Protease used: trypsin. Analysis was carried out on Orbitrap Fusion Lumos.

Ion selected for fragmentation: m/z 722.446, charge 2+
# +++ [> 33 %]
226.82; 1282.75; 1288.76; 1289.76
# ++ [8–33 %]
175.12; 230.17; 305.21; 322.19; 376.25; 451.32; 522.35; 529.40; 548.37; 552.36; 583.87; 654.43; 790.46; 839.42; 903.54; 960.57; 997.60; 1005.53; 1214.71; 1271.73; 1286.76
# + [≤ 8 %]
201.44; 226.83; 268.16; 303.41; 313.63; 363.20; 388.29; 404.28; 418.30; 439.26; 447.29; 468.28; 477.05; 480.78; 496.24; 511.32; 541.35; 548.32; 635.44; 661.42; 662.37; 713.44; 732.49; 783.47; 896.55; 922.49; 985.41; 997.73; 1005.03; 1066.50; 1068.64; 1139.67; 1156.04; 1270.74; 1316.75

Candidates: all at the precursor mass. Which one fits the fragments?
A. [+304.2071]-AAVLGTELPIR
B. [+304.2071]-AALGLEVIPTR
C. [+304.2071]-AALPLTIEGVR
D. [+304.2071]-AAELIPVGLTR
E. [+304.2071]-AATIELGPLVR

[+304.2071]-AATIELGPLVR, choice E. Matched b and y fragment ions: 5 for A, 5 for B, 5 for C, 5 for D and 13 for E.

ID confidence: near certain, 99%
Peak annotations:
y1	175.12
y5	541.35
y6	654.43
y7	783.47
y8	896.55
y9	997.60
y10	1068.64
b1	376.25
b2	447.29
b4	661.42
b5	790.46
b6	903.54
b7	960.57
p-H2O^2+	713.44
whole tag	305.21